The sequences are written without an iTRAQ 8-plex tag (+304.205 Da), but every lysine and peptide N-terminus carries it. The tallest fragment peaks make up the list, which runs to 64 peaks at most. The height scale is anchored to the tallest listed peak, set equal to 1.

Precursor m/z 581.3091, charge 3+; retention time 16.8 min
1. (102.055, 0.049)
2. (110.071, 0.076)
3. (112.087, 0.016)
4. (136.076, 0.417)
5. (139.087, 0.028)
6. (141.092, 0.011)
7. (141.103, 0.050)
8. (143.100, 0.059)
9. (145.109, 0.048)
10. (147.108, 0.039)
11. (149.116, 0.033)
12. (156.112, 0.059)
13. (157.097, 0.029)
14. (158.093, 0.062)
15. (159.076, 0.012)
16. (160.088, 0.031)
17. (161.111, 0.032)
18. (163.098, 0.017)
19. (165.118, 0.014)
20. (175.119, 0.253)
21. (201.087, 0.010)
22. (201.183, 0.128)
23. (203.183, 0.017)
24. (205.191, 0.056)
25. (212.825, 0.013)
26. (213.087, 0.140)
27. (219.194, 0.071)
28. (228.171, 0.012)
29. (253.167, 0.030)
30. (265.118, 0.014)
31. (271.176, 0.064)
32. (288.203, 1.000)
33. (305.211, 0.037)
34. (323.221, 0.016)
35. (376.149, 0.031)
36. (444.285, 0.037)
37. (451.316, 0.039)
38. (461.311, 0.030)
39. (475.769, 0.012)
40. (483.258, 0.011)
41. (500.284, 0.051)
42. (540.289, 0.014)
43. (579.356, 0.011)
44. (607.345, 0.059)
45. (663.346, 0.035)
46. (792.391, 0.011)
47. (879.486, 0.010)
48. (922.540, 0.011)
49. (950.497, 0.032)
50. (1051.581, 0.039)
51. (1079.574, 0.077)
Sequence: RYPASAEYPDLR
Chance of being right: 0.99
Next best: nothing close
Mods: only the fixed ones
Formula: C71[13C]7H120N21[15N]O23
Intensity explained: 71%
Bond coverage: 7 of 11
Order not fixed by the main ion series: Y2-S5, P9-D10
Annotation:
102.055: immonium E
112.087: immonium R-NH3
136.076: immonium Y
158.093: y1-NH3
159.076: AS internal
175.119: y1
201.087: AE internal
213.087: PD internal
271.176: y2-NH3
288.203: y2
305.211: whole tag
376.149: YPD internal
461.311: b1
475.769: b6 2+
483.258: y4-NH3
500.284: y4
540.289: b7 2+
607.345: b2-NH3
663.346: y5
792.391: y6
879.486: b5
1051.581: a7
1079.574: b7

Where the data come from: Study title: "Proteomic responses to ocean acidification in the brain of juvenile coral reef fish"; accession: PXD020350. The biological material was derived from Acanthochromis polyacanthus. Sample conditions: material: whole brain; time: juvenile, 5 weeks old; extract: protein, tryptic peptides, SCX fractionated; mixed channels: control and elevated CO2 (short-term, long-term, inter-generational) for sensitive and tolerant parental phenotypes. Proteins were cut into peptides with trypsin. Analysis was carried out on Q Exactive HF.